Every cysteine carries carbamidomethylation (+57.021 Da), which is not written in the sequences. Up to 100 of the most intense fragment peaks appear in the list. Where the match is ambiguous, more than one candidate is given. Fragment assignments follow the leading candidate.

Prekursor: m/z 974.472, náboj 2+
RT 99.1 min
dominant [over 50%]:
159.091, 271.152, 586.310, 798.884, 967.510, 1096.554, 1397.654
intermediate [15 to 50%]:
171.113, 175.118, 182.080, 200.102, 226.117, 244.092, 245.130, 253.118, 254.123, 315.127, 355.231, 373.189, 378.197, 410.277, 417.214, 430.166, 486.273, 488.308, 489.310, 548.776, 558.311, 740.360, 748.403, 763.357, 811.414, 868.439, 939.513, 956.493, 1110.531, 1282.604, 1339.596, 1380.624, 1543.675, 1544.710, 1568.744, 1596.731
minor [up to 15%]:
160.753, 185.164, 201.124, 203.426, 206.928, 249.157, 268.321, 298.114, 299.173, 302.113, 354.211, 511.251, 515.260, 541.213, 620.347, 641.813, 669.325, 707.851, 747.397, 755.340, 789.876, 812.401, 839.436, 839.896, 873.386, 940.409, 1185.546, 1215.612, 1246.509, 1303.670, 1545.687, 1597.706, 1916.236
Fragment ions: [(182.08, "y1 +Y"), (253.12, "y2 +A"), (271.15, "b2 +NR"), (586.31, "b5 +PFA"), (811.41, "b7 +PQ"), (868.44, "b8 +G"), (967.51, "b9 +V"), (1096.55, "b10 +E"), (548.78, "b10^2+"), (641.81, "b11^2+ +W"), (1397.65, "b12 +D"), (763.36, "b13^2+ +Q"), (1596.73, "b14 +A"), (798.88, "b14^2+"), (254.12, "b2-17"), (1380.62, "b12-17"), (789.88, "b14-18^2+"), (839.90, "b15-17^2+"), (558.31, "a5"), (939.51, "a9"), (1568.74, "a14"), (171.11, "int. AV"), (200.10, "int. QA"), (226.12, "int. PQ"), (244.09, "int. DQ"), (245.13, "int. PF"), (302.11, "int. WD"), (315.13, "int. DQA"), (511.25, "int. PQGVE"), (159.09, "immonium W")]
Assignment: NRPFAPQGVEWDQAVAY, very high, 99%
Chemical formula: C89H126N24O26 | Share of listed intensity explained: 56% | From protein: 3-isopropylmalate dehydratase large subunit (leuC, Q1LKH4) | Species: Cupriavidus metallidurans | Precursor neutral mass: 1946.929 Da | Specificity: one end was not made by the enzyme

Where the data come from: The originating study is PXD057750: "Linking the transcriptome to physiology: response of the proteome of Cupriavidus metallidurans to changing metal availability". In terms of species, the sample is from Cupriavidus metallidurans CH34. Sample conditions: medium: Tris-buffered mineral salt medium with sodium gluconate. Proteins were digested with trypsin. Note that the data were acquired on Orbitrap Exploris 480 with HCD fragmentation.